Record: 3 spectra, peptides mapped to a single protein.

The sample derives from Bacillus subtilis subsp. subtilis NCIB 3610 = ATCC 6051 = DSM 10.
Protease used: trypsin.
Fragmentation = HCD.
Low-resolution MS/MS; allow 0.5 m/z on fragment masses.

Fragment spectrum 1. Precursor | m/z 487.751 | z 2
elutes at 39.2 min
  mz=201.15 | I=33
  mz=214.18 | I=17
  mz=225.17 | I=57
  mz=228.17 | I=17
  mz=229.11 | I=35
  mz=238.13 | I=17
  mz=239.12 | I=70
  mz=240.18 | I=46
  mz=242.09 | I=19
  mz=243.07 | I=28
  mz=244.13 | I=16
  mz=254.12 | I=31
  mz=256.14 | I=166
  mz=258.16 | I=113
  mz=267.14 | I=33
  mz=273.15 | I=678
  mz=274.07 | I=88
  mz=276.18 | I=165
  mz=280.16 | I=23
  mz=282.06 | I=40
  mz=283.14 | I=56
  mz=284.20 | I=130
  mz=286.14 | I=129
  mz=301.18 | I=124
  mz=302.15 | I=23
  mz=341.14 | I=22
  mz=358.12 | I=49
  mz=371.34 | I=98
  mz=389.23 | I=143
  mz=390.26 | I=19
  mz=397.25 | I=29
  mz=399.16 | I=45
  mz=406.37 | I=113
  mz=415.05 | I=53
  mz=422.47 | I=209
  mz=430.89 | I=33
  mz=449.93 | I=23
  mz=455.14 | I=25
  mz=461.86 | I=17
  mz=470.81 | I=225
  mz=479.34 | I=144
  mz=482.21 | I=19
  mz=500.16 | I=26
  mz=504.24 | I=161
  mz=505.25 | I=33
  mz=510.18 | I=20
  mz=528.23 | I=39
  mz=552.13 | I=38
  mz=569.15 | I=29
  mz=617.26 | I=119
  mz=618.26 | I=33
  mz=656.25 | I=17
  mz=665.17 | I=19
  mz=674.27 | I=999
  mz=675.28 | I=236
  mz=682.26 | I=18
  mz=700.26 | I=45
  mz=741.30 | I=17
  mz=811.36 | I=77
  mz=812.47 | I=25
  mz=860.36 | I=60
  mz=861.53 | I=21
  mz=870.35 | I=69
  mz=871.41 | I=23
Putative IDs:
1. NWGLDIEK: 0.99
Marked peaks:
y2	276.18
y3	389.23
y4	504.24
y5	617.26
y6	674.27
y7	860.36
b2	301.18
b3	358.12
y2-H2O	258.16
b2-H2O	283.14
b2-NH3	284.20
b3-NH3	341.14
b5-NH3	569.15
b7-NH3	811.36
a2	273.15
y3 13C	390.26
y4 13C	505.25
y5 13C	618.26
y6 13C	675.28
b7-NH3 13C	812.47
y7 13C	861.53

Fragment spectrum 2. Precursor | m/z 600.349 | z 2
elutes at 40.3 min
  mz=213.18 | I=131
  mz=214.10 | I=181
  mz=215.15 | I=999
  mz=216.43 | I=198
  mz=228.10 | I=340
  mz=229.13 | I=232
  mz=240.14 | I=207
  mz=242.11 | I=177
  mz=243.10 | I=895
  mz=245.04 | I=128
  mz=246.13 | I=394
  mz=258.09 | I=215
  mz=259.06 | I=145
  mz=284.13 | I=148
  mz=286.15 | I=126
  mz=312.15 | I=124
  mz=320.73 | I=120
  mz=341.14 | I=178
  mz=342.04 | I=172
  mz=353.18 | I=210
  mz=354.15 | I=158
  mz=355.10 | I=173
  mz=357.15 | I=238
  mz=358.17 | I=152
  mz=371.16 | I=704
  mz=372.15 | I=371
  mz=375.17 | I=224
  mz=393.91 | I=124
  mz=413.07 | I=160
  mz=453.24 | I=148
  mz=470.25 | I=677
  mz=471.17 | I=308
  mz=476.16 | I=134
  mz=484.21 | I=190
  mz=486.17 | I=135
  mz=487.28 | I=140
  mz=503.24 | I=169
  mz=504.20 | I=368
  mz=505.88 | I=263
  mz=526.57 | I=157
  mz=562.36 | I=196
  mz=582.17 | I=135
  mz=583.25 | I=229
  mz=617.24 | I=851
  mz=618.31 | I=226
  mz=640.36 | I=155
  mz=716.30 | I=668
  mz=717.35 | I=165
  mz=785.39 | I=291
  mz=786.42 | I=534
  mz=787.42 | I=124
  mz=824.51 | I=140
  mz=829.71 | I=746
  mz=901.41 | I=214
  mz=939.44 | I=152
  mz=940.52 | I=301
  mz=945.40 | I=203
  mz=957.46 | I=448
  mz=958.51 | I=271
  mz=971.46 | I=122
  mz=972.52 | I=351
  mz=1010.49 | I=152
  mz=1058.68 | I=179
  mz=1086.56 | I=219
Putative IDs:
1. IEQLVLEEVK: 0.99
Marked peaks:
y2	246.13
y3	375.17
y4	504.20
y5	617.24
y6	716.30
y8	957.46
y9	1086.56
b2	243.10
b3	371.16
b4	484.21
b5	583.25
y2-H2O	228.10
y3-H2O	357.15
y4-H2O	486.17
y8-NH3	940.52
b3-H2O	353.18
a2	215.15
y5 13C	618.31
y6 13C	717.35
y8 13C	958.51

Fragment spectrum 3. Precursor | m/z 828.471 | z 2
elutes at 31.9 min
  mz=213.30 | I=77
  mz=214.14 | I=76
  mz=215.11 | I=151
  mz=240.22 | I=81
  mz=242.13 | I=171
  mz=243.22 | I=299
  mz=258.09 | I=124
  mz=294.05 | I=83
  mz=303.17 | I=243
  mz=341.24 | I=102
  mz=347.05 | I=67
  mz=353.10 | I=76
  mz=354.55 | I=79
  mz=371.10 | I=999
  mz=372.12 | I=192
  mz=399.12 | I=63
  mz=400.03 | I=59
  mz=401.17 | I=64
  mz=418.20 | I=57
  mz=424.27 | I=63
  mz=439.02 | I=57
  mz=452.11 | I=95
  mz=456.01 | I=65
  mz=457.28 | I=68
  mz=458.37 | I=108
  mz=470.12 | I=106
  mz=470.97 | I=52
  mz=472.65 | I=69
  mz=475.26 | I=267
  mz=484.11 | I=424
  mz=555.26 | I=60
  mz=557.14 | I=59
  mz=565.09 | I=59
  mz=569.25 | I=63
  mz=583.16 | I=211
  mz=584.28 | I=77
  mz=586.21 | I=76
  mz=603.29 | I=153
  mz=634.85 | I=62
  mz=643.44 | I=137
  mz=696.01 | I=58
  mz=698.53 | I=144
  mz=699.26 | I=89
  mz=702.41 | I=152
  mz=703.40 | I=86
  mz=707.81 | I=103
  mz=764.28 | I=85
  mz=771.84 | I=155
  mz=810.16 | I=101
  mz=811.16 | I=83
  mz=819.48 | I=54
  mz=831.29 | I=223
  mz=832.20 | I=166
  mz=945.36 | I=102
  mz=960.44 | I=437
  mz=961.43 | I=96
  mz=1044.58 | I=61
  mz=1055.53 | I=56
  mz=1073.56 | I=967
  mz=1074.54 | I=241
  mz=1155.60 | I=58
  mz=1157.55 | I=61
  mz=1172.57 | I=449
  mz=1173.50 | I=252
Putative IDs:
1. IEQLVLEEVKGDRK: 0.99
Marked peaks:
y2	303.17
y3	418.20
y4	475.26
y5	603.29
y6	702.41
y7	831.29
y8	960.44
y9	1073.56
y10	1172.57
y11^2	643.44
y12^2	707.81
y13^2	771.84
b3	371.10
b4	484.11
b5	583.16
y3-NH3	401.17
y4-H2O	457.28
y5-NH3	586.21
y9-H2O	1055.53
y10-NH3	1155.60
y12-H2O^2	698.53
b3-H2O	353.10
a2	215.11
a5	555.26
precursor-H2O^2	819.48
b3 13C	372.12
b5 13C	584.28
y6 13C	703.40
y8 13C	961.43
y9 13C	1074.54
y10 13C	1173.50

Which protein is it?
Ferredoxin--NADP reductase 2 (yumC, O05268).

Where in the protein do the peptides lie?
IEQLVLEEVK (221-230), IEQLVLEEVKGDRK (221-234), NWGLDIEK (257-264).

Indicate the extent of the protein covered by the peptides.
7% coverage, from 22 of 332 residues.